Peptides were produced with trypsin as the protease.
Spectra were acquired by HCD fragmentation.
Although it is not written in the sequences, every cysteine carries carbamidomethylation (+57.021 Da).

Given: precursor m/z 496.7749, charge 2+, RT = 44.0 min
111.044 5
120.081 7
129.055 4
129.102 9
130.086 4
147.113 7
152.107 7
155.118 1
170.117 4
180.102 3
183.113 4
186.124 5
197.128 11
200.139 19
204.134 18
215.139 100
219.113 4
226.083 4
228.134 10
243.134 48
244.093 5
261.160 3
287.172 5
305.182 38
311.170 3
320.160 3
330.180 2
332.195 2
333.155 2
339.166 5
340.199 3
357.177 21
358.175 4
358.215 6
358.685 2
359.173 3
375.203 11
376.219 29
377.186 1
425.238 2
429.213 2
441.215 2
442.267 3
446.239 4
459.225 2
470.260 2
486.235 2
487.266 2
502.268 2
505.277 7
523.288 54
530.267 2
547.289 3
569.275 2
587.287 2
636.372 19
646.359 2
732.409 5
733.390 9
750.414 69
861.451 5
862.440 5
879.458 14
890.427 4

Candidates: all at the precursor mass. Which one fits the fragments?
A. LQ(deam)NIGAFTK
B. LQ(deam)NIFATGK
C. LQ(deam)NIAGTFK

Result: B, LQ(deam)NIFATGK.

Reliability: confident, 99%
Annotated peaks: 120.081 is imm F; 129.102 is y(1)-H2O; 130.086 is y(1)-NH3; 147.113 is y(1); 180.102 is y(4)-NH3²⁺; 186.124 is y(2)-H2O; 200.139 is int(NI-CO); 204.134 is y(2); 215.139 is a(2); 219.113 is int(FA); 228.134 is int(NI); 243.134 is b(2); 244.093 is int(Q(deam)N); 261.160 is int(IF); 287.172 is y(3)-H2O; 305.182 is y(3); 320.160 is int(FAT); 332.195 is int(IFA); 339.166 is b(3)-H2O; 357.177 is b(3); 375.203 is int(NIF); 376.219 is y(4); 442.267 is a(4); 446.239 is int(NIFA); 470.260 is b(4); 505.277 is y(5)-H2O; 523.288 is y(5); 636.372 is y(6); 732.409 is y(7)-H2O; 733.390 is y(7)-NH3; 750.414 is y(7); 861.451 is y(8)-H2O; 879.458 is y(8)